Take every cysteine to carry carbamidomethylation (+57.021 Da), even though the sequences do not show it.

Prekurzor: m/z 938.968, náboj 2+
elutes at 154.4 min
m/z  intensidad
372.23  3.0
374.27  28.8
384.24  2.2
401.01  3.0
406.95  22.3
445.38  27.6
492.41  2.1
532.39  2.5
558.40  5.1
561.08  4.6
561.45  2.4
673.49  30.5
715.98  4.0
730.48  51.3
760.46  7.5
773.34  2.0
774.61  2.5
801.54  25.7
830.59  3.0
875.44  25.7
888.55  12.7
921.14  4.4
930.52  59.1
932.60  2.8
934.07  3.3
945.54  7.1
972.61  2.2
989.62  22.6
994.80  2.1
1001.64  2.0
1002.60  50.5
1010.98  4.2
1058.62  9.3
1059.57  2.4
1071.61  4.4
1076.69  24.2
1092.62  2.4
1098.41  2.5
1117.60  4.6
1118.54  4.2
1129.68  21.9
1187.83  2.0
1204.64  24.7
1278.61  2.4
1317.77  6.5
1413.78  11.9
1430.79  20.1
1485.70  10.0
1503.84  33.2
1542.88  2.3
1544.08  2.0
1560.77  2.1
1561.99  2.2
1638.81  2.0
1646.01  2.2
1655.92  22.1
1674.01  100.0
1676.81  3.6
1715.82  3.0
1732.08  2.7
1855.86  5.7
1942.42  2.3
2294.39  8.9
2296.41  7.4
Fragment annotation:
1674.01: b18
730.48: y8
1002.60: y12
1503.84: b16
673.49: y7 or b6
374.27: y4
445.38: y5
801.54: y9
875.44: b8
1204.64: y14 or b13
1076.69: b11
989.62: b10
1655.92: b18-H2O
1129.68: b12-H2O
1430.79: y16
888.55: y10
1413.78: y16-NH3
1485.70: b16-H2O
1058.62: b11-H2O
760.46: b7
945.54: y11
1317.77: y15
558.40: y6
1117.60: y13
715.98: y16²⁺
932.60: b9
532.39: a5
1059.57: b11-H2O+i
1542.88: b17-H2O
1646.01: a18
1560.77: b17
ID: AFIDLLSDGGSAGDIAGIGK [confident, 99%]
Mods: none
Calculated monoisotopic mass: 1875.9578 Da
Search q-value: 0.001
Taxon: Desulfonema magnum
Precursor neutral mass: 1875.921 Da

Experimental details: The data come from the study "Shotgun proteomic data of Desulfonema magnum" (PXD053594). Species: Desulfonema magnum str. Montpellier. Sample details: material: cells; medium: propionate; extract: whole-cell lysate, in-solution tryptic digest (shotgun). For digestion, trypsin was used. The instrument was Bruker Daltonics amaZon series. MS2 resolution: low (0.5 m/z tolerance).